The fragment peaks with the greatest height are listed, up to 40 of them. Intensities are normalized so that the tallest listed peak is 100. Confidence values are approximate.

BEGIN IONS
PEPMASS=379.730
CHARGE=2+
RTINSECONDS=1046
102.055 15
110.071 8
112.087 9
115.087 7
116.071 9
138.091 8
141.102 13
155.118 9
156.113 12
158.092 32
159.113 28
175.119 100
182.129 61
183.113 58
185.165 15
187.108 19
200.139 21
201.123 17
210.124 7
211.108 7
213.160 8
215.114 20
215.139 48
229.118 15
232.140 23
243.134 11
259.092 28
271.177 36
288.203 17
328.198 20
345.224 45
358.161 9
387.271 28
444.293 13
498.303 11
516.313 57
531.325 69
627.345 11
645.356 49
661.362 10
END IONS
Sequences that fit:
1. QVSVLGR, 99%
Mods: none
Elemental formula: C32H59N11O10
Calculated mass: 757.4446 Da
Cleavages seen: 5 of 6
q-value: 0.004
Order not shown by the fragments: Q1-V2
Ions assigned: immonium R-NH3 112.087, y1-NH3 158.092, y1 175.119, a2 200.139, b2-H2O 210.124, b2-NH3 211.108, y2-NH3 215.114, y2 232.140, y3-NH3 328.198, y3 345.224, y4 444.293, y5 531.325

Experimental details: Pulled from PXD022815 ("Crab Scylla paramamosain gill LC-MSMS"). The sample material stems from Scylla paramamosain. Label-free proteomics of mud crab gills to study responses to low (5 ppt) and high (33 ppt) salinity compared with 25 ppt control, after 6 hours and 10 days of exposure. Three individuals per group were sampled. Enzymatic digestion was performed using trypsin. Instrument: Orbitrap Fusion Lumos, HCD.